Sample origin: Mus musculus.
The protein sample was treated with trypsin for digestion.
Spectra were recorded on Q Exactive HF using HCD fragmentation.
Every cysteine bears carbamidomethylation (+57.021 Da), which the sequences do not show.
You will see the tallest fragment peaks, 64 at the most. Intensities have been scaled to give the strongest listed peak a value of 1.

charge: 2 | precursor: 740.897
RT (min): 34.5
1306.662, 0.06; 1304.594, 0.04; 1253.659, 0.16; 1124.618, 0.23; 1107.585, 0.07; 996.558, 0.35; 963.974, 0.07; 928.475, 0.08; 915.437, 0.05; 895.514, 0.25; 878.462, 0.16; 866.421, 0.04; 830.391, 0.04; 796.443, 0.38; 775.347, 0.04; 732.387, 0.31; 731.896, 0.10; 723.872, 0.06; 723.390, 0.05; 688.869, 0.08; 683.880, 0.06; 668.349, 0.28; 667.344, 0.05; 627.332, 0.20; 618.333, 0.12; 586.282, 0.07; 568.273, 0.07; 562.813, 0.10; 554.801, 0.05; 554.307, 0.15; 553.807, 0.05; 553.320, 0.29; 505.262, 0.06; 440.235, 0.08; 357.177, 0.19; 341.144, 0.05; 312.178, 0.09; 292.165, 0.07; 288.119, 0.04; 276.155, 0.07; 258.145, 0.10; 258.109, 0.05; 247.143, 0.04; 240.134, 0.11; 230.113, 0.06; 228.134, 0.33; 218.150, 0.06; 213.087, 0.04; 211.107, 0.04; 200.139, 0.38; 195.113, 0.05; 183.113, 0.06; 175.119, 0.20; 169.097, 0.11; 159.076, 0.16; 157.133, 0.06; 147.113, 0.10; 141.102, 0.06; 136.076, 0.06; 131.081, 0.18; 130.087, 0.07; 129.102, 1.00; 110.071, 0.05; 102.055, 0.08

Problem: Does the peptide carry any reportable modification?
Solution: No.

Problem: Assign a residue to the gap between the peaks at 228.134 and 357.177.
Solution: For a gap of 129.043, the match is glutamate (E), with residue mass 129.043.

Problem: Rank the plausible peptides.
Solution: NLEQTVKDLQHR
ID confidence: near certain

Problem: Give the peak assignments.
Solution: 175.119: y1; 312.178: y2; 440.235: y3; 553.320: y4; 668.349: y5; 796.443: y6; 895.514: y7; 996.558: y8; 1124.618: y9; 562.813: y9(2+); 1253.659: y10; 627.332: y10(2+); 683.880: y11(2+); 228.134: b2; 357.177: b3; 586.282: b5; 928.475: b8; 1306.662: b11; 1107.585: y9-17; 553.807: y9-18(2+); 618.333: y10-18(2+); 211.107: b2-17; 568.273: b5-18; 667.344: b6-18; 200.139: a2; 731.896: prec-18(2+); 732.387: prec-17(2+); 230.113: int QT; 258.109: int EQ; 102.055: immonium E; 110.071: immonium H